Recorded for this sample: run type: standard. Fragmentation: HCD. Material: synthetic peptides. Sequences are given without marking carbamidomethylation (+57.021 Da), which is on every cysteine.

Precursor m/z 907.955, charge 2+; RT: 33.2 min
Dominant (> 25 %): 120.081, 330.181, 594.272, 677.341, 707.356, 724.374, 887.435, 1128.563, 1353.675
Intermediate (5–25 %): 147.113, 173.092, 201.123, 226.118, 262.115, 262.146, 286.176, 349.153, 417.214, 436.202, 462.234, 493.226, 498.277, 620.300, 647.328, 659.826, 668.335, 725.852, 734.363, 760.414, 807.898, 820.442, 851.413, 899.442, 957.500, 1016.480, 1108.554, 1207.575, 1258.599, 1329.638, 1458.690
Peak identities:
- y1, 147.113
- y4, 436.202
- y5, 493.226
- y6, 594.272
- y7, 707.356
- y8, 820.442
- y9, 957.500
- y11, 1128.563
- y13, 1353.675
- y13²⁺, 677.341
- y14²⁺, 734.363
- y15²⁺, 807.898
- y16²⁺, 851.413
- b2, 201.123
- b4, 462.234
- b10, 1108.554
- y12-NH3²⁺, 620.300
- y13-H2O²⁺, 668.335
- y14-NH3²⁺, 725.852
- b3-H2O, 330.181
- parent-NH3²⁺, 899.442
- internal-PQ, 226.118
- internal-SFN, 349.153
- internal-PQGNHL, 647.328
- imm. F, 120.081
Top hit: ISFNPQGNHLLTGSSDK
Reliability: confident, 99%
Modifications: none
Chemical formula: C78H123N23O27
Calculated monoisotopic mass: 1813.8959 Da
Bonds covered: 12 of 16
Precursor neutral mass: 1813.895 Da
Stretches of unproven order: P5-Q6, G7-N8, S14-D16